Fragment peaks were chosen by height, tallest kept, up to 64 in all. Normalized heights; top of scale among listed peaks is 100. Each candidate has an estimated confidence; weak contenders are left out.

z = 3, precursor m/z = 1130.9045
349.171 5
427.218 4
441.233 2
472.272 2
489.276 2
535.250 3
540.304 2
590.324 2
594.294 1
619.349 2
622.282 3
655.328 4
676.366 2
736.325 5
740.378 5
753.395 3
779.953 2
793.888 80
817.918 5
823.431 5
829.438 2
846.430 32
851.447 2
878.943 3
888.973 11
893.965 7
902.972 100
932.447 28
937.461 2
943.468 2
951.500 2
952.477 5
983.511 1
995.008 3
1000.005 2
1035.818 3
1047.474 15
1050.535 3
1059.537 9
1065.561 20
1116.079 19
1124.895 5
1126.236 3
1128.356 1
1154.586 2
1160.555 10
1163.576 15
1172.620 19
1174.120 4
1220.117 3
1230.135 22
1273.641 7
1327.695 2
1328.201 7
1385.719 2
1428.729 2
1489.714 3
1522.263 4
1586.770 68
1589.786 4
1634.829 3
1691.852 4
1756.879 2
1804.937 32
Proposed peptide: KTEIFGFEIPTEIEGIPSEILDPVNSWSDK (confidence 99%)
Modified residues: none
Elemental formula: C155H236N34O51
Theoretical neutral mass: 3389.6919 Da
Precursor mass error: -0.1 ppm
Share of listed intensity explained: 91%
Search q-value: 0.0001
Fragment annotation:
- b_16^2+, 902.97
- y_14^2+, 793.89
- y_14, 1586.77
- b_15^2+, 846.43
- b_16, 1804.94
- y_8, 932.45
- b_22^2+, 1230.14
- b_9, 1065.56
- b_21^2+, 1172.62
- b_20^2+, 1116.08
- y_9, 1047.47
- y_21^2+, 1163.58
- y_10, 1160.56
- b_19^2+, 1059.54
- b_16-H2O^2+, 893.97
- y_11, 1273.64
- b_24^2+, 1328.20
- b_8, 952.48
- y_6, 736.33
- p-H2O^3+, 1124.90
- b_14^2+, 817.92
- y_3, 349.17
- b_7, 823.43
- IPSE internal, 427.22
- b_15, 1691.85
- PSEILD internal, 655.33
- y_16^2+, 878.94
- y_5, 622.28
- b_13^2+, 753.40
- y_4, 535.25
- y_22^2+, 1220.12
- y_13, 1489.71
- b_18^2+, 995.01
- b_14, 1634.83
- b_19-H2O^2+, 1050.54
- b_26^2+, 1428.73
- PSEIL internal, 540.30
- b_4, 472.27
- y_18^2+, 1000.01
- b_6, 676.37
- y_16, 1756.88
- b_5, 619.35
- EIPT internal, 441.23
- y_17^2+, 943.47
- b_17^2+, 951.50

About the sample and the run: This sample is of Arabidopsis thaliana origin. Sample conditions: extract: IgG bead affinity purification, in-gel tryptic digest. Protease for the digest: trypsin. The instrument was maXis.